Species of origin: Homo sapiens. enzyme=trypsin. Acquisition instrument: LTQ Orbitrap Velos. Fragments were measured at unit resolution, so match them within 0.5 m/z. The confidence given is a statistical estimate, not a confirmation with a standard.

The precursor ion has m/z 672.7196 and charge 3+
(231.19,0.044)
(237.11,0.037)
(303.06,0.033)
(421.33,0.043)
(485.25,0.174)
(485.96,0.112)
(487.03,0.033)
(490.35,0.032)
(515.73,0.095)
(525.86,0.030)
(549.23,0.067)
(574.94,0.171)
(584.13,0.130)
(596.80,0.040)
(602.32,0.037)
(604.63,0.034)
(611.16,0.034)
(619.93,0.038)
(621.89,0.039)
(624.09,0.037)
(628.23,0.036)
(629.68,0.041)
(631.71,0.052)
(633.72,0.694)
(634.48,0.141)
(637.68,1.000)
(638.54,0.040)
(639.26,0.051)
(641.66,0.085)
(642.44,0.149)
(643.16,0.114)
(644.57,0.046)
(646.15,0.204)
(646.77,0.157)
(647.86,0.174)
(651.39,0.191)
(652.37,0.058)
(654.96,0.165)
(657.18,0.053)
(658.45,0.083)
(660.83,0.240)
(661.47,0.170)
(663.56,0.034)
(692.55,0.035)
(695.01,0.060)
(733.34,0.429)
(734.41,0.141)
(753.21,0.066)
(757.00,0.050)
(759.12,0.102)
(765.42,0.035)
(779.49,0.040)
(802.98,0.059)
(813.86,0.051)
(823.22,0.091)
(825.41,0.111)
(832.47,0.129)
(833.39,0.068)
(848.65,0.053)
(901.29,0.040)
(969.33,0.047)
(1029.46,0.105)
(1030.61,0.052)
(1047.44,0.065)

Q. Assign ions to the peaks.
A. y(2) +QR at 303.06, y(6) at 733.34, y(7) +V at 832.47, y(8)++ +H at 485.25, y(12)++ at 695.01, y(13)++ +K at 759.12, y(14)++ +K at 823.22, b(5) at 628.23, b(9) at 1047.44, b(11)++ +HV at 642.44, b(13)++ +VF at 765.42, b(9)-H2O at 1029.46, b(9)-NH3++ or b(9)-H2O++ at 515.73, b(11)-H2O++ or b(11)-NH3++ at 633.72, y(6) isotope at 734.41, y(7) isotope at 833.39, b(9)-H2O isotope at 1030.61

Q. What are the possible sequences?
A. ELEKKFSGKHVVFIAQR [almost certain]

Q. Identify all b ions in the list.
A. b5, b9, b11 and b13.

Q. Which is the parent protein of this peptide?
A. Small ribosomal subunit protein eS7 (RPS7, P62081), residues 82 to 98.

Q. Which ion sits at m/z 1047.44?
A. The m/z 1047.44 peak is b(9), meaning the first 9 residues (ELEKKFSGK), charge 1+.

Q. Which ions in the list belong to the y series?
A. y2, y6, y7, y8, y12, y13 and y14.